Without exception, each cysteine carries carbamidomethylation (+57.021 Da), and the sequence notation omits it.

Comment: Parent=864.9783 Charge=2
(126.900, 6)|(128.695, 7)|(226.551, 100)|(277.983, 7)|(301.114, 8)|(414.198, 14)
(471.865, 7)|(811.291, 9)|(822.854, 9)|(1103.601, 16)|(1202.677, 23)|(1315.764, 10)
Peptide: DGQLIVGDAISSVSVLR
Conf.: 0.90
Modifications: none
Calculated monoisotopic mass: 1727.9418 Da
Precursor error: +0.2 ppm
Share of listed intensity explained: 33%
Observed mass: 1727.942 Da
Fragment assignments: y11 1103.601; y12 1202.677; y13 1315.764; b3 301.114; b4 414.198

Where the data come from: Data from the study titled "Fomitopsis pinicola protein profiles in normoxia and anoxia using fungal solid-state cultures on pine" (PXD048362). The sample was prepared from Fomitopsis pinicola. The digest was prepared with trypsin. Measurements were performed with Orbitrap Exploris 480 as the instrument.